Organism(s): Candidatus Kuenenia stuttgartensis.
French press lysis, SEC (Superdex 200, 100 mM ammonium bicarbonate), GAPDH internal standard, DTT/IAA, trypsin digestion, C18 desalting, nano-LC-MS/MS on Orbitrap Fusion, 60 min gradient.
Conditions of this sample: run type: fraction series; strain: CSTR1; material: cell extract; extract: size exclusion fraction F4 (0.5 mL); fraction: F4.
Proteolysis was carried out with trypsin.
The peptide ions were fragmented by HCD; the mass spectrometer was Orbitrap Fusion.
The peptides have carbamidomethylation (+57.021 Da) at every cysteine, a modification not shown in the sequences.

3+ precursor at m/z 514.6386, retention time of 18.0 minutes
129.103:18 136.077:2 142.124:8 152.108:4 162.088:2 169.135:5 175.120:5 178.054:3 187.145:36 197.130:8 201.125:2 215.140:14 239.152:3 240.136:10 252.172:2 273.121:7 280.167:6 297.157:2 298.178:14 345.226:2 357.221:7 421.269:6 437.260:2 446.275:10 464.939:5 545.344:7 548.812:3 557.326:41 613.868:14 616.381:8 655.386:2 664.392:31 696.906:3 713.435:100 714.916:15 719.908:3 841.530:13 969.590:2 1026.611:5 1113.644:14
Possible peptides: {"LTTISGQKPAVTVAR": "99%"}
Theoretical neutral mass: 1540.8937 Da; Cleavages seen: 13 of 14; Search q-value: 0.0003; From protein: Large ribosomal subunit protein uL5 (rplE, Q1Q145); Species: Kuenenia stuttgartiensis
Labelled peaks:
713.435 y(7)
557.326 y(11)++
187.145 a(2)
664.392 y(13)++
714.916 y(14)++
613.868 y(12)++
215.140 b(2)
1113.644 y(11)
298.178 b(3)-H2O
841.530 y(8)
446.275 y(4)
197.130 b(2)-H2O
616.381 y(6)
273.121 internal-SGQ
357.221 y(7)++
545.344 y(5)
421.269 y(8)++
175.120 y(1)
1026.611 y(10)
548.812 y(11)-NH3++
655.386 y(13)-H2O++
345.226 y(3)
969.590 y(9)
201.125 internal-IS